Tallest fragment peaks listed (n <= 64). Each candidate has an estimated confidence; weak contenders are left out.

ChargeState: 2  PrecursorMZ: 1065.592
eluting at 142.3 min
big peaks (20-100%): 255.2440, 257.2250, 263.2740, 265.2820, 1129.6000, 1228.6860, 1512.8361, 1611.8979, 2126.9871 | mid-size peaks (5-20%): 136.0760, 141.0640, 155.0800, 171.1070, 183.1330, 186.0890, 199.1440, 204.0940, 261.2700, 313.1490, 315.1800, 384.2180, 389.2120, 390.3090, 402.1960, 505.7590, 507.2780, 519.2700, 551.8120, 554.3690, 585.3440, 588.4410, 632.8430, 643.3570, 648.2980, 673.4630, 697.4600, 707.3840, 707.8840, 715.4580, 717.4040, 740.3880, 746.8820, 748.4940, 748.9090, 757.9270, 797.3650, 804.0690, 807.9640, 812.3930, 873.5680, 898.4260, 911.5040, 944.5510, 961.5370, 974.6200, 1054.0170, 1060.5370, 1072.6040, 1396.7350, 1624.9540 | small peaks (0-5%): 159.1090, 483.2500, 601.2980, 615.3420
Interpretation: [TMTpro]-LPTVGGNEGVGQVVAVGSSV [65%]
Assignments: 519.2700 y6, 717.4040 y8 +VV, 715.4580 b4, 1072.6040 b8, 1129.6000 b9 +G, 1228.6860 b10 +V, 1512.8361 b13 +GQV, 1611.8979 b14 +V, 697.4600 b4-H2O, 1396.7350 b12-NH3, 390.3090 a1, 384.2180 int VGQV

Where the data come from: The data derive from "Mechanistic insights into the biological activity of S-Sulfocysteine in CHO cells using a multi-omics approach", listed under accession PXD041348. Sample species: Cricetulus griseus. Sample conditions: run type: fraction series; strain: CHO-K1 GS; material: cells; extract: tryptic peptides, high pH reversed-phase fraction; fraction: fraction 3. Proteolysis: trypsin. Measured on timsTOF Pro.